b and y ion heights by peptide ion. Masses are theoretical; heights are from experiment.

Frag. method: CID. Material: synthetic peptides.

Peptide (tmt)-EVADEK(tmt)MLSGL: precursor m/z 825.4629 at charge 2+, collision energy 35
359.213(22.00) (b1)
458.281(16.00) (b2)
529.318(11.00) (b3)
565.827(27.00) (b6(2+))
631.347(48.00) (b7(2+))
644.345(85.01) (b4)
646.360(2.00) (y10(2+))
687.889(100.00) (b8(2+))
731.405(56.01) (b9(2+))
759.916(50.00) (b10(2+))
773.388(16.00) (b5)
877.538(18.99) (y6)
1006.580(64.01) (y7)
1121.607(14.00) (y8)
1130.646(3.00) (b6)
1192.645(21.00) (y9)
1261.686(2.00) (b7)
1291.713(18.01) (y10)

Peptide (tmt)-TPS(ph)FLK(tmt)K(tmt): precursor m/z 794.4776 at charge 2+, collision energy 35
331.218(28.00) (b1)
376.276(16.00) (y1)
428.271(2.00) (b2)
497.347(24.00) (y4(2+))
580.846(100.00) (y5(2+))
595.269(2.00) (b3)
606.843(18.01) (b6(2+))
629.372(13.00) (y6(2+))
733.534(18.01) (y2)
742.337(3.00) (b4)
846.618(10.00) (y3)
855.422(6.00) (b5)
993.686(34.01) (y4)
1160.684(24.00) (y5)
1212.679(8.00) (b6)
1257.737(15.00) (y6)

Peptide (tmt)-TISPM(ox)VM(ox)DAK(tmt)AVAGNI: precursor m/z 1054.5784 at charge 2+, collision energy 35
303.166(2.00) (y3)
331.218(9.00) (b1)
444.302(23.00) (b2)
486.806(1.00) (y8(2+))
531.334(38.99) (b3)
544.309(2.00) (y6)
740.889(2.00) (y12(2+))
775.422(5.00) (b5)
782.928(15.00) (b10(2+))
789.415(5.00) (y13(2+))
818.446(24.00) (b11(2+))
832.931(2.00) (y14(2+))
867.980(73.00) (b12(2+))
874.491(10.00) (b6)
889.473(5.00) (y15(2+))
901.567(14.00) (y7)
903.499(50.00) (b13(2+))
932.010(25.00) (b14(2+))
972.604(100.00) (y8)
989.031(68.99) (b15(2+))
1087.631(10.00) (y9)
1136.553(41.99) (b8)
1207.590(4.00) (b9)
1234.666(9.00) (y10)
1333.735(4.00) (y11)
1564.848(4.00) (b10)
1577.823(20.00) (y13)
1664.855(12.00) (y14)
1734.953(1.00) (b12)
1777.939(3.00) (y15)

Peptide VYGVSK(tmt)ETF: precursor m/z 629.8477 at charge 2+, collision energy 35
263.139(16.00) (b2)
267.134(11.00) (y2)
320.160(20.00) (b3)
396.177(6.00) (y3)
419.229(21.00) (b4)
420.737(9.00) (y5(2+))
432.263(5.00) (b6(2+))
470.271(8.00) (y6(2+))
496.784(25.00) (b7(2+))
498.782(36.01) (y7(2+))
506.261(6.00) (b5)
547.308(100.00) (b8(2+))
580.313(30.00) (y8(2+))
753.434(16.00) (y4)
840.466(79.00) (y5)
863.519(27.00) (b6)
939.535(8.00) (y6)
992.561(18.99) (b7)
996.556(29.00) (y7)

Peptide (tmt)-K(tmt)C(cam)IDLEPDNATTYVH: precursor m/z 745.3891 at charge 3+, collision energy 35
255.145(4.00) (y2)
374.233(1.00) (b2(2+))
418.208(3.00) (y3)
430.775(3.00) (b3(2+))
488.289(45.00) (b4(2+))
509.235(3.00) (y9(2+))
519.256(2.00) (y4)
544.831(6.00) (b5(2+))
587.428(2.00) (b1)
609.352(72.02) (b6(2+))
620.304(2.00) (y5)
657.878(3.00) (b7(2+))
691.341(1.00) (y6)
715.392(38.99) (b8(2+))
772.413(21.00) (b9(2+))
805.384(7.00) (y7)
807.932(32.01) (b10(2+))
858.456(20.00) (b11(2+))
860.543(2.00) (b3)
908.979(30.00) (b12(2+))
975.570(7.00) (b4)
990.511(52.98) (b13(2+))
1017.464(13.00) (y9)
1040.045(100.00) (b14(2+))
1088.654(3.00) (b5)
1146.506(1.00) (y10)
1217.696(13.00) (b6)
1259.590(6.00) (y11)

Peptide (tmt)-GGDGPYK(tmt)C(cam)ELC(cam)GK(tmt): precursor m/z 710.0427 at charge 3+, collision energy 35
344.213(1.00) (b2)
376.276(2.00) (y1)
433.297(5.00) (y2)
459.240(47.00) (b3)
516.262(2.00) (b4)
567.321(8.00) (b7(2+))
593.328(8.00) (y3)
647.337(5.00) (b8(2+))
676.875(4.00) (y7(2+))
711.858(2.00) (b9(2+))
758.407(1.00) (y8(2+))
768.400(7.00) (b10(2+))
776.378(1.00) (b6)
806.933(4.00) (y9(2+))
835.455(100.00) (y5)
848.415(3.00) (b11(2+))
876.926(1.00) (b12(2+))
921.468(1.00) (y12(2+))
995.485(4.00) (y6)
1515.806(2.00) (y8)

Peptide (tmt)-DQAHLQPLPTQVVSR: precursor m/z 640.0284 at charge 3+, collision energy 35
262.151(1.00) (y2)
341.180(58.01) (b4(2+))
345.197(7.00) (b1)
361.219(3.00) (y3)
393.727(13.00) (y7(2+))
397.722(31.01) (b5(2+))
450.269(3.00) (y8(2+))
460.288(2.00) (y4)
461.751(99.02) (b6(2+))
473.256(6.00) (b2)
498.795(15.00) (y9(2+))
510.277(13.00) (b7(2+))
544.293(31.01) (b3)
562.825(1.00) (y10(2+))
566.819(32.01) (b8(2+))
588.346(3.00) (y5)
615.346(1.00) (b9(2+))
619.367(2.00) (y11(2+))
681.352(34.01) (b4)
687.896(2.00) (y12(2+))
689.394(4.00) (y6)
729.899(2.00) (b11(2+))
779.433(5.00) (b12(2+))
786.447(75.98) (y7)
787.444(33.01) (y14(2+))
794.436(22.00) (b5)
828.967(1.00) (b13(2+))
872.483(1.00) (b14(2+))
899.531(5.00) (y8)
922.494(18.99) (b6)
996.584(100.00) (y9)
1124.642(7.00) (y10)
1132.631(1.00) (b8)
1237.726(1.00) (y11)

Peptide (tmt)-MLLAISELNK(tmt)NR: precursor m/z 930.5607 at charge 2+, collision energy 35
361.211(37.01) (b1)
474.295(58.98) (b2)
545.314(1.00) (y7(2+))
587.379(75.00) (b3)
601.856(6.00) (y8(2+))
637.375(4.00) (y9(2+))
646.420(8.00) (y3)
658.416(100.00) (b4)
693.917(4.00) (y10(2+))
750.459(13.00) (y11(2+))
760.463(18.01) (y4)
771.500(50.98) (b5)
786.483(11.00) (b10(2+))
843.505(23.00) (b11(2+))
858.532(18.01) (b6)
873.547(49.00) (y5)
987.575(17.00) (b7)
1002.589(18.01) (y6)
1089.621(85.99) (y7)
1100.659(11.00) (b8)
1202.705(54.98) (y8)
1214.702(9.00) (b9)
1273.743(68.99) (y9)
1386.827(39.99) (y10)
1499.911(27.00) (y11)
1571.959(4.00) (b10)
1686.002(14.00) (b11)

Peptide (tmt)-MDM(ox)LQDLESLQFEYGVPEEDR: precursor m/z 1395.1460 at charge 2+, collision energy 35
419.188(7.37) (y3)
548.231(2.11) (y4)
623.273(6.32) (b3)
645.284(100.00) (y5)
684.807(2.11) (y11(2+))
736.357(8.42) (b4)
741.349(1.05) (y12(2+))
744.352(7.37) (y6)
784.865(2.11) (y13(2+))
801.374(36.84) (y7)
849.386(3.16) (y14(2+))
864.416(9.47) (b5)
905.928(2.11) (y15(2+))
963.442(2.11) (y16(2+))
964.437(60.01) (y8)
979.443(38.94) (b6)
1027.471(3.16) (y17(2+))
1084.013(4.21) (y18(2+))
1092.527(13.68) (b7)
1093.480(28.42) (y9)
1157.531(45.26) (y19(2+))
1215.044(4.21) (y20(2+))
1221.569(23.16) (b8)
1240.548(49.46) (y10)
1308.601(12.63) (b9)
1368.607(31.57) (y11)
1421.685(8.42) (b10)
1481.691(14.73) (y12)
1549.744(18.95) (b11)
1568.723(52.64) (y13)
1696.812(9.47) (b12)
1697.765(23.16) (y14)
1810.849(83.15) (y15)
1825.855(15.78) (b13)
1925.876(24.21) (y16)
1988.918(7.37) (b14)